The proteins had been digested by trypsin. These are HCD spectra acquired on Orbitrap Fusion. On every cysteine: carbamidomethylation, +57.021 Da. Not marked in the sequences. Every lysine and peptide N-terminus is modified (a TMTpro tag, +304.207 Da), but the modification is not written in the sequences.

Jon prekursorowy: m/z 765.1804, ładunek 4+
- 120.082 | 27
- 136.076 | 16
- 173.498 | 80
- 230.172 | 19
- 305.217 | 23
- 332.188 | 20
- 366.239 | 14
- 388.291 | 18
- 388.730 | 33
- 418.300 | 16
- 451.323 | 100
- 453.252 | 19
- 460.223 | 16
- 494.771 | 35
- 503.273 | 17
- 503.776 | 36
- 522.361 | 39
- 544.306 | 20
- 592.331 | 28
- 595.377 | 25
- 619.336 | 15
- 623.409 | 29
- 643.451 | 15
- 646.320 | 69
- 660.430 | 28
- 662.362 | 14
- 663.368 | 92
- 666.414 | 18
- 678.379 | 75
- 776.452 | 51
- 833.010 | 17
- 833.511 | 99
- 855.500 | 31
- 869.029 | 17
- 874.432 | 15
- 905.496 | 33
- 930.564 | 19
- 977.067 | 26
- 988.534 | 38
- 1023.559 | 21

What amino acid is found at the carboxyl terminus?
That is lysine (K).

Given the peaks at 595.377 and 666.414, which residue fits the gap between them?
The residue matching the gap of 71.037 is alanine (A), residue mass 71.037.

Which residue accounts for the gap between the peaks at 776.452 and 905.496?
Measured gap 129.044 versus residue mass 129.043: a match to glutamate (E).

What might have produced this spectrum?
GTEAIETVSEAPLKVEEAGSK (99%)

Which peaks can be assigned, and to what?
305.217 (intact tag) | 451.323 (y1) | 503.776 (y7-NH3 2+) | 592.331 (b3) | 595.377 (y3) | 643.451 (PLK internal) | 663.368 (b4) | 666.414 (y4) | 776.452 (b5) | 833.511 (y10 2+) | 869.029 (y11 2+) | 905.496 (b6) | 977.067 (y13 2+) | 988.534 (b7-H2O)

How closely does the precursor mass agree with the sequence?
Error in ppm: -4.5 (calculated m/z 765.1839).

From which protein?
Nuclear receptor corepressor 2 (Ncor2, Q9WU42), residues 879 to 899.

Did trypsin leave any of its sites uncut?
1 missed: after K14.